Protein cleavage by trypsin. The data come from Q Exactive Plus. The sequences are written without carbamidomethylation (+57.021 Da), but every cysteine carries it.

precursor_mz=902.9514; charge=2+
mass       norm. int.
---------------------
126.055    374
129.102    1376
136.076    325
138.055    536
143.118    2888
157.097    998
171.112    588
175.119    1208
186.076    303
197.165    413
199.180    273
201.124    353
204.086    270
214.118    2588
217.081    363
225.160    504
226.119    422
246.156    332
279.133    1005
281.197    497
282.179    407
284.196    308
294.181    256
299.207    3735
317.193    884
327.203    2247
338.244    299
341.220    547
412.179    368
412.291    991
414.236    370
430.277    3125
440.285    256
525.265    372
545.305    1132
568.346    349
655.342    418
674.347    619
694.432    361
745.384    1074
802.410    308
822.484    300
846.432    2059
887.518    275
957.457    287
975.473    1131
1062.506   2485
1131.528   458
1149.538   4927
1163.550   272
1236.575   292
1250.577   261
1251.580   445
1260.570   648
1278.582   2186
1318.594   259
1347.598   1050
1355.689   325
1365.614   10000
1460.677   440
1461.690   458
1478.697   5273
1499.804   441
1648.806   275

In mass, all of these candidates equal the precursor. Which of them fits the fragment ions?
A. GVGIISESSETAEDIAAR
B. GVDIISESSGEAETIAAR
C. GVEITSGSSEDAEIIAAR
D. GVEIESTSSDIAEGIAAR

Answer: A (GVGIISESSETAEDIAAR).

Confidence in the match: 0.99
Peak labels:
1365.614 → y13
1478.697 → y14
1149.538 → y11
299.207 → a4
430.277 → y4
143.118 → int GI-CO
214.118 → b3
1062.506 → y10
327.203 → b4
1278.582 → y12
846.432 → y8
129.102 → a2
175.119 → y1
545.305 → y5
975.473 → y9
745.384 → y7
1347.598 → y13-H2O
157.097 → b2
412.291 → a5
317.193 → y3
1260.570 → y12-H2O
674.347 → y6
171.112 → int GI
1461.690 → y14-H2O M+1
1131.528 → y11-H2O
1460.677 → y14-H2O
217.081 → int SE
201.124 → int IS
246.156 → y2
284.196 → int GII
957.457 → y9-H2O
1648.806 → y16
440.285 → b5